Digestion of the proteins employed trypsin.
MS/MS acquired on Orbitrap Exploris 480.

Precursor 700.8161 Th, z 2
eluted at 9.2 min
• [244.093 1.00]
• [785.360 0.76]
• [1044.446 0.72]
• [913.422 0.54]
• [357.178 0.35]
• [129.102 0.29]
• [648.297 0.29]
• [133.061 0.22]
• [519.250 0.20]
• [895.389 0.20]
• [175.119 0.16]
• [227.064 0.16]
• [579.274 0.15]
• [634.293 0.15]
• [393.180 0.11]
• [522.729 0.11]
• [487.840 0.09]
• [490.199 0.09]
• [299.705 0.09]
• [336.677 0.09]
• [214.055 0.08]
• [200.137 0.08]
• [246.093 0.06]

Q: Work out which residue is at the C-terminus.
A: Arginine, R.

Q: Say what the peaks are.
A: y1 +R at 175.12 | y4 +ESQ at 519.25 | y5 +E at 648.30 | y6 +H at 785.36 | y6++ at 393.18 | y7 +Q at 913.42 | y8 +M at 1044.45 | y8++ at 522.73 | y9++ +L at 579.27 | b2 +DQ at 244.09 | b3 +L at 357.18 | y7-H2O at 895.39 | y10-H2O++ at 634.29 | b2-NH3 at 227.06

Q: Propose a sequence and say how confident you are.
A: DQLMQHEESQR
Est. probability: 99%
Lower-ranked matches: -

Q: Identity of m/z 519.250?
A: The ion y4 accounts for m/z 519.250: the last 4 residues (ESQR), charge 1+.

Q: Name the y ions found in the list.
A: y1, y4, y5, y6, y7, y8 and y9.

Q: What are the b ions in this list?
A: b2 and b3.

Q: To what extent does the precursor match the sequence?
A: Theoretical m/z = 700.8148, thus error = +1.9 ppm.